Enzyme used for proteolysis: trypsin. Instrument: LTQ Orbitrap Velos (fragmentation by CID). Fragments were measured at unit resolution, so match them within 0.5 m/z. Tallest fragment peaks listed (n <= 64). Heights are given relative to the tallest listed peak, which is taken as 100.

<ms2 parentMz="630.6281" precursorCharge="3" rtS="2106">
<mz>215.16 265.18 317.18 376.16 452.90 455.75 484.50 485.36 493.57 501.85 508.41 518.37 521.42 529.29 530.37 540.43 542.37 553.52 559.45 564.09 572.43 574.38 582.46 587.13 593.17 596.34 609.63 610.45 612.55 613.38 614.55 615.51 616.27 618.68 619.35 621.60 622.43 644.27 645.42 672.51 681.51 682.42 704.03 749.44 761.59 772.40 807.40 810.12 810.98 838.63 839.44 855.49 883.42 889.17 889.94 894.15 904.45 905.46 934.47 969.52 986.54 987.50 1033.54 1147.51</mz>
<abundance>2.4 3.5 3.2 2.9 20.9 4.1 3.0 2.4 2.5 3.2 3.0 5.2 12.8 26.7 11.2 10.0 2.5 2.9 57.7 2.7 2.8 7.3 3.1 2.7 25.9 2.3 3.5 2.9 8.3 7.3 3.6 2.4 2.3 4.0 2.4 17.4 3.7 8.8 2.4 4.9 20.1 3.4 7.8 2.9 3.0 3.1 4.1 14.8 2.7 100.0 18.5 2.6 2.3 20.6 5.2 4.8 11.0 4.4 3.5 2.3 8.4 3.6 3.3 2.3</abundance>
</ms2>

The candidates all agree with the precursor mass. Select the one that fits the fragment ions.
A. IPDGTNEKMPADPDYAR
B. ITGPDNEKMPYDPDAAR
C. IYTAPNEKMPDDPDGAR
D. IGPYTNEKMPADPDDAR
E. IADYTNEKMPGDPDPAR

ITGPDNEKMPYDPDAAR, listed as B.

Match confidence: very strong
Matched peaks: 838.63 y15++, 559.45 y15+++, 529.29 y5, 593.17 y16+++, 452.90 y8++, 889.17 y16++, 681.51 b12++, 810.12 y14++, 530.37 y5 iso1, 904.45 y8, 540.43 y14+++, 644.27 y6, 986.54 b9, 704.03 y12++, 518.37 y9++, 905.46 y8 iso1, 807.40 y7, 987.50 b9 iso1, 317.18 y3, 582.46 y10++, 761.59 y13++, 855.49 b8, 542.37 b10++, 645.42 y6 iso1, 215.16 b2